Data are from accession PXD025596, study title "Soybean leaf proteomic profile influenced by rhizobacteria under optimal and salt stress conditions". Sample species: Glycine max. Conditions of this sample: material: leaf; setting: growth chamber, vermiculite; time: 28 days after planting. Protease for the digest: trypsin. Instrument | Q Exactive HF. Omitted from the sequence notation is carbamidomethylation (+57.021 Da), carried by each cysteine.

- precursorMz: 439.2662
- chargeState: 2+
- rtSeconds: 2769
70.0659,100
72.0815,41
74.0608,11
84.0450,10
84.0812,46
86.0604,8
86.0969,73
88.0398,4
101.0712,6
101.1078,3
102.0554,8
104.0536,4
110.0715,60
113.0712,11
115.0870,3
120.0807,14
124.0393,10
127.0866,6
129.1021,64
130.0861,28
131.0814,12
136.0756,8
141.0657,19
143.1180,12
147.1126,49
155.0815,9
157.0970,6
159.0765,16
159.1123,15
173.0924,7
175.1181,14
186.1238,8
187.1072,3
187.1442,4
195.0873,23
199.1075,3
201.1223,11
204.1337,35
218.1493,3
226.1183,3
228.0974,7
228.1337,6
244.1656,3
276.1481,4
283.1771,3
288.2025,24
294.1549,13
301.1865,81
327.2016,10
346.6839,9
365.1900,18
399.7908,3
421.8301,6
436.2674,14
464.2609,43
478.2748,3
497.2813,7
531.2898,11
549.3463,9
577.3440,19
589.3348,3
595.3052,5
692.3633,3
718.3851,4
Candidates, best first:
- HGVAVIPGK - 99%
Formula: C40H68N12O10; Monoisotopic mass: 876.5181 Da; Bond coverage: 7 of 8; Measured neutral mass: 876.518 Da; Order not shown by the fragments: H1-G2
Fragment ions: 147.11 = y1, 204.13 = y2, 301.19 = y3, 195.09 = b2, 294.15 = b3, 365.19 = b4, 464.26 = b5, 577.34 = b6, 129.10 = y1-H2O, 130.09 = y1-NH3, 186.12 = y2-H2O, 187.11 = y2-NH3, 283.18 = y3-H2O, 276.15 = b3-H2O, 436.27 = a5, 549.35 = a6, 127.09 = internal PG-CO, 155.08 = internal PG, 157.10 = internal GV, 228.13 = internal GVA, 327.20 = internal GVAV, 70.07 = imm(P), 72.08 = imm(V), 84.08 = imm(K-NH3), 86.10 = imm(L/I), 101.11 = imm(K), 110.07 = imm(H)